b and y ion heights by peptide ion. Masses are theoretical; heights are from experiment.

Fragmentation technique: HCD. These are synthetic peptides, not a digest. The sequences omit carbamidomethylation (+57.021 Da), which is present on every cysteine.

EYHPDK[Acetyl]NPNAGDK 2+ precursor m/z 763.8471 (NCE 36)
(147.1128, 12) = y1
(262.1397, 13) = y2
(319.1612, 17) = y3
(390.1983, 37) = y4
(430.1721, 100) = b3
(601.2940, 96) = y6
(715.3369, 15) = y7
(885.4424, 17) = y8
(926.4003, 17) = b7
(1000.4694, 14) = y9
(1097.5222, 94) = y10

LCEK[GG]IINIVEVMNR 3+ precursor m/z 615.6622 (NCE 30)
(175.1190, 5) = y1
(274.1220, 11) = b2
(289.1619, 6) = y2
(374.1945, 3) = y6^2
(379.6969, 3) = b5^2
(403.1646, 6) = b3
(420.2024, 18) = y3
(436.2390, 3) = b6^2
(493.2604, 15) = b7^2
(519.2708, 35) = y4
(549.8024, 9) = b8^2
(645.3025, 9) = b4
(648.3134, 100) = y5
(663.8579, 1) = b10^2
(721.9110, 2) = y11^2
(747.3818, 80) = y6
(758.3865, 20) = b5
(786.4323, 2) = y12^2
(860.4658, 16) = y7
(866.4476, 3) = y13^2
(871.4706, 10) = b6
(974.5088, 19) = y8
(985.5135, 19) = b7
(1087.5929, 3) = y9
(1098.5975, 8) = b8
(1200.6769, 1) = y10

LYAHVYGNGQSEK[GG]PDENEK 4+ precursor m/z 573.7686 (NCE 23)
(147.1128, 4) = y1
(277.1547, 10) = b2
(366.1639, 31) = y6^2
(374.1949, 6) = b6^2
(485.2507, 8) = b4
(487.2329, 23) = y7^2
(488.2378, 12) = b9^2
(519.2409, 4) = y4
(521.2513, 13) = b13^3
(552.2671, 15) = b10^2
(570.2518, 11) = y14^3
(584.3191, 9) = b5
(595.2702, 25) = y9^2
(595.7831, 12) = b11^2
(634.2679, 6) = y5
(648.9609, 5) = y16^3
(659.2995, 6) = y10^2
(660.3044, 8) = b12^2
(672.6400, 97) = y17^3
(672.9731, 100) = b17^3
(687.8102, 15) = y11^2
(726.9944, 91) = y18^3
(731.3206, 83) = y6
(744.8317, 5) = y12^2
(747.3824, 9) = b6
(773.3424, 20) = y13^2
(781.3734, 12) = b13^2
(804.4039, 5) = b7
(854.8741, 14) = y14^2
(904.4083, 10) = y15^2
(918.4468, 5) = b8
(973.4585, 9) = y7

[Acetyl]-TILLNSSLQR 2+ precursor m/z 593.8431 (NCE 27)
(175.1190, 8) = y1
(257.1496, 28) = b2
(303.1775, 9) = y2
(370.2336, 100) = b3
(409.2299, 3) = y7^2
(416.2616, 7) = y3
(465.7720, 12) = y8^2
(483.3177, 27) = b4
(503.2936, 14) = y4
(522.3140, 9) = y9^2
(590.3256, 29) = y5
(597.3607, 3) = b5
(684.3926, 6) = b6
(704.3686, 94) = y6
(817.4526, 67) = y7
(930.5367, 19) = y8

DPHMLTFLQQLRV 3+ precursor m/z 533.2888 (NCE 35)
(118.0863, 2) = y1
(258.1686, 1) = y4^2
(274.1874, 16) = y2
(322.1979, 3) = y5^2
(348.1627, 2) = b6^2
(350.1459, 8) = b3
(378.7400, 3) = y6^2
(387.2714, 30) = y3
(421.6969, 4) = b7^2
(478.2390, 1) = b8^2
(481.1864, 10) = b4
(515.3300, 77) = y4
(594.2704, 12) = b5
(643.3886, 100) = y5
(695.3181, 19) = b6
(756.4727, 20) = y6
(842.3865, 20) = b7
(903.5411, 3) = y7
(955.4706, 4) = b8

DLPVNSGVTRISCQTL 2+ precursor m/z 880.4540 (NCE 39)
(132.1019, 19) = y1
(229.1183, 31) = b2
(233.1496, 19) = y2
(326.1711, 26) = b3
(877.4560, 13) = y7
(978.5037, 28) = y8
(1039.5531, 13) = b10
(1077.5721, 9) = y9
(1134.5936, 40) = y10
(1221.6256, 56) = y11
(1335.6686, 100) = y12
(1434.7369, 28) = y13
(1531.7897, 16) = y14

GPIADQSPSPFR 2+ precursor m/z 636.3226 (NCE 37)
(155.0815, 100) = b2
(175.1190, 10) = y1
(268.1656, 22) = b3
(322.1874, 2) = y2
(339.2027, 7) = b4
(419.2401, 11) = y3
(454.2296, 3) = b5
(506.2722, 4) = y4
(603.3250, 43) = y5
(690.3569, 34) = y6
(818.4155, 49) = y7
(933.4424, 42) = y8
(1004.4796, 71) = y9
(1117.5636, 17) = y10

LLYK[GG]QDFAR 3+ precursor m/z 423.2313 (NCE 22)
(175.1190, 2) = y1
(227.1754, 19) = b2
(246.1561, 6) = y2
(316.6920, 3) = b4^2
(318.6586, 1) = y5^2
(380.7213, 2) = b5^2
(390.2387, 1) = b3
(393.2245, 13) = y3
(438.2347, 2) = b6^2
(439.7276, 11) = y6^2
(508.2514, 19) = y4
(521.2593, 100) = y7^2
(577.8013, 26) = y8^2
(632.3766, 1) = b4
(636.3100, 16) = y5
(878.4479, 2) = y6